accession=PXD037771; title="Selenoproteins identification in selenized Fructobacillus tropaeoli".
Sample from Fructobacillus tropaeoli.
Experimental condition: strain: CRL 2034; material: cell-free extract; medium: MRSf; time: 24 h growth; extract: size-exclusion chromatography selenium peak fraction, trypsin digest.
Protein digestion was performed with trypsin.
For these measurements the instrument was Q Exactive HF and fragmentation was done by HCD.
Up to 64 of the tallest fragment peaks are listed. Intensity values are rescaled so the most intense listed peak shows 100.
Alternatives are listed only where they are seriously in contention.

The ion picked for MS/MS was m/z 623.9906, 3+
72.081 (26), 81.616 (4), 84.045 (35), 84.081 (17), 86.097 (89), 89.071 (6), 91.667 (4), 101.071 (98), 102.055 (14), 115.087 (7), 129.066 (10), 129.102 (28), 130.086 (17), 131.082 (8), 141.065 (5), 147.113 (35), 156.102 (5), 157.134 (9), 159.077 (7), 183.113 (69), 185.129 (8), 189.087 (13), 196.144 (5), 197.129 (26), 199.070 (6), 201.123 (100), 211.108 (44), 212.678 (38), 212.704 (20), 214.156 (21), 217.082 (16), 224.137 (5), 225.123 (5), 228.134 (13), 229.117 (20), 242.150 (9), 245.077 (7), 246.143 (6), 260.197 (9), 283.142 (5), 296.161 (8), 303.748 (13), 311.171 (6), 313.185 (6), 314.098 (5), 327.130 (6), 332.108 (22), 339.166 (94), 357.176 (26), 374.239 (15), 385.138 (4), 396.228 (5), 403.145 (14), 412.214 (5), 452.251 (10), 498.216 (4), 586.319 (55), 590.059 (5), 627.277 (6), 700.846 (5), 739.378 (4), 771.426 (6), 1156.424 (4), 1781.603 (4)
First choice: EVQLASEDLNGKPDNIK
Conf.: 99%
Mods: none
Molecular formula: C79H132N22O30
Bond coverage: 8 of 16
Protein: Elongation factor Ts (tsf, A0A3F3GZQ5)
Location: 208-224
Protein's organism: Fructobacillus tropaeoli
Observed mass: 1868.950 Da
Order taken from the database: E1-V2, A5-N10, G11-K12, P13-D14
Fragment ions:
  72.081 V immonium
  84.045 E-H2O immonium
  84.081 K-NH3 immonium
  86.097 L/I immonium
  101.071 Q immonium
  102.055 a1
  129.102 y1-H2O
  130.086 y1-NH3
  131.082 internal-AS-CO
  141.065 internal-AS-H2O
  147.113 y1
  157.134 internal-LA-CO
  159.077 internal-AS
  185.129 internal-LA
  189.087 internal-SE-CO
  199.070 internal-SE-H2O
  201.123 a2
  211.108 b2-H2O
  214.156 internal-QL-CO
  217.082 internal-SE
  228.134 internal-VQ
  229.117 b2
  242.150 internal-QL
  245.077 internal-ED
  260.197 y2
  313.185 internal-QLA
  314.098 internal-SED-H2O
  327.130 internal-PDN
  332.108 internal-SED
  339.166 b3-H2O
  357.176 b3
  374.239 y3
  403.145 internal-ASED
  452.251 b4-H2O
  586.319 y5
  700.846 y13^2+
  771.426 y7